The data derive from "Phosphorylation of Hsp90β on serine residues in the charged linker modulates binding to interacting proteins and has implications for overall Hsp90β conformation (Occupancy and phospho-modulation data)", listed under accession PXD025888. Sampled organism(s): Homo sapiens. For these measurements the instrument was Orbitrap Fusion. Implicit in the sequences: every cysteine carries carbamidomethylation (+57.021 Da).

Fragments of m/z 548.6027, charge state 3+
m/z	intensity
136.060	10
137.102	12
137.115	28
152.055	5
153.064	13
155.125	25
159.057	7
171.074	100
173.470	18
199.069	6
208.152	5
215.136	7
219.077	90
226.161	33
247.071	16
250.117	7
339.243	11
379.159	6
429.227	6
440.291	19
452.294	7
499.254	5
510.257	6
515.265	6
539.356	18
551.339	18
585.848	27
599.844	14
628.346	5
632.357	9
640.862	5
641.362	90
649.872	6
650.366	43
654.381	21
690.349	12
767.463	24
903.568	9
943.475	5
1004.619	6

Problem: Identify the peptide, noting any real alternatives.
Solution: DMES(+79.97)PTK(+8.01)LDVTLAK(+8.01)
Conf.: firm, 99%

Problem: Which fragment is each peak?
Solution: 155.125 is y1 +K(+8.01); 226.161 is y2 +A; 339.243 is y3 +L; 440.291 is y4 +T; 539.356 is y5 +V; 654.381 is y6 +D; 767.463 is y7 +L; 903.568 is y8 +K(+8.01); 452.294 is y8²⁺; 1004.619 is y9 +T; 551.339 is y10²⁺ +P; 510.257 is y13³⁺ +MES(+79.97); 247.071 is b2 +DM; 137.115 is y1-H2O; 208.152 is y2-H2O; 585.848 is y11-H3PO4²⁺; 650.366 is y12-H3PO4²⁺; 690.349 is y12-H2O²⁺; 219.077 is a2; 215.136 is internal-TL; 429.227 is internal-LDVT